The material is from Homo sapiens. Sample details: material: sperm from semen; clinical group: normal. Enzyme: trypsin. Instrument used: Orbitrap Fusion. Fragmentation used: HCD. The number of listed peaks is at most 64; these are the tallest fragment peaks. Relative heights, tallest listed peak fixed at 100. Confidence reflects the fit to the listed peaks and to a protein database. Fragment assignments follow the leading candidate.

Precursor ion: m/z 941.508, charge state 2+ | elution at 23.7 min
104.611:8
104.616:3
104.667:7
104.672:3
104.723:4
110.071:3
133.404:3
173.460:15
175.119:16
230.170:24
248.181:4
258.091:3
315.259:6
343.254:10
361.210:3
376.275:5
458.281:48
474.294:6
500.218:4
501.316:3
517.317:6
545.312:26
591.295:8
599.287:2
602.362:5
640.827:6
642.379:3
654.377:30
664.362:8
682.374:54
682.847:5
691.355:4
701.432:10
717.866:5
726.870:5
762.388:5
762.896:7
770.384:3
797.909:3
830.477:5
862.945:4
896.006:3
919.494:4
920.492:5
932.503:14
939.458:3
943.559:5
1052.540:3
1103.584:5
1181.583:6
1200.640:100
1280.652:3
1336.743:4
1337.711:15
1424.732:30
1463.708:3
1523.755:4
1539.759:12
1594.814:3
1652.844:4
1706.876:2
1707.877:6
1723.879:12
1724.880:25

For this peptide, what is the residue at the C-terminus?
Arginine (R)

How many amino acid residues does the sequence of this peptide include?
Length: 15 residues.

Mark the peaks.
175.119 = y1, 501.316 = y5, 602.362 = y6, 701.432 = y7, 830.477 = y8, 943.559 = y9, 1103.584 = y10, 1200.640 = y11, 1337.711 = y12, 1424.732 = y13, 1539.759 = y14, 770.384 = y14^2, 343.254 = b1, 458.281 = b2, 545.312 = b3, 682.374 = b4, 939.458 = b6, 1052.540 = b7, 1181.583 = b8, 591.295 = b8^2, 1280.652 = b9, 640.827 = b9^2, 691.355 = b10^2, 726.870 = b11^2, 1523.755 = b12, 762.388 = b12^2, 1594.814 = b13, 797.909 = b13^2, 1707.877 = b14, 664.362 = b4-H2O, 717.866 = b11-H2O^2, 315.259 = a1, 517.317 = a3, 654.377 = a4, 932.503 = precursor-H2O^2, 258.091 = PC[Carbamidomethyl] internal, 500.218 = PC[Carbamidomethyl]LE internal, 599.287 = PC[Carbamidomethyl]LEV internal, 110.071 = imm. H, 230.170 = whole tag, 762.896 = b12^2 13C

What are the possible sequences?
{"[TMT6plex]-LDSHPC[Carbamidomethyl]LEVTAAALR": "confident"}

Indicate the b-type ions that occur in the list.
b1, b2, b3, b4, b6, b7, b8, b9, b10, b11, b12, b13 and b14.